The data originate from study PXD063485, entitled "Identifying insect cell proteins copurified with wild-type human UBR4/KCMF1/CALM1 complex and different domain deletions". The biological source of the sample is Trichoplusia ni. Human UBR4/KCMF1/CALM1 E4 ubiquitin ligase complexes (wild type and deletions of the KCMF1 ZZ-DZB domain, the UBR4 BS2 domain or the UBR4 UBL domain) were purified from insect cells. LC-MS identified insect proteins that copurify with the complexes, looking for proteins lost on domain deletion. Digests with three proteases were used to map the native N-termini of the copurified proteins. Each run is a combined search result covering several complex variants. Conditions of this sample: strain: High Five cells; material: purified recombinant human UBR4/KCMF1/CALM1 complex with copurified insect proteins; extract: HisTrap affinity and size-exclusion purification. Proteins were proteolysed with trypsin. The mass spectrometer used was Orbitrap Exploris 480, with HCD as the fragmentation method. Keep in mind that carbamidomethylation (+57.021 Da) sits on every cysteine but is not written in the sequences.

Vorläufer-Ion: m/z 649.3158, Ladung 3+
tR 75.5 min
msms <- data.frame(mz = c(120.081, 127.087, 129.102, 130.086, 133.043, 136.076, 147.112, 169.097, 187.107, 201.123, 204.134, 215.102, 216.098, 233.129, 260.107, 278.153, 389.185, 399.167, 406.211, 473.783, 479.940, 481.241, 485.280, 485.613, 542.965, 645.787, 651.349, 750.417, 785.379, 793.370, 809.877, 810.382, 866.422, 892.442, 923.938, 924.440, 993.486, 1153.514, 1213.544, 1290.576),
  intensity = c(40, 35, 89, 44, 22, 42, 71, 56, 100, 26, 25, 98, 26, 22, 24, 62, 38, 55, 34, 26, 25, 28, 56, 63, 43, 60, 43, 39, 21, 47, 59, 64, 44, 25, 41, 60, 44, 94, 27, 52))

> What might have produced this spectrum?
VDITNLHCTVCNLQMK
Estimated confidence: 99%

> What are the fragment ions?
147.112 [y1] | 278.153 [y2] | 406.211 [y3] | 793.370 [y6] | 892.442 [y7] | 993.486 [y8] | 1153.514 [y9] | 1290.576 [y10] | 645.787 [y10(2+)] | 809.877 [y13(2+)] | 866.422 [y14(2+)] | 923.938 [y15(2+)] | 215.102 [b2] | 129.102 [y1-H2O] | 130.086 [y1-NH3] | 389.185 [y3-NH3] | 187.107 [a2] | 201.123 [int. TV] | 216.098 [int. TN] | 260.107 [int. VC] | 133.043 [imm(C(cam))] | 810.382 [y13(2+) 13C] | 924.440 [y15(2+) 13C]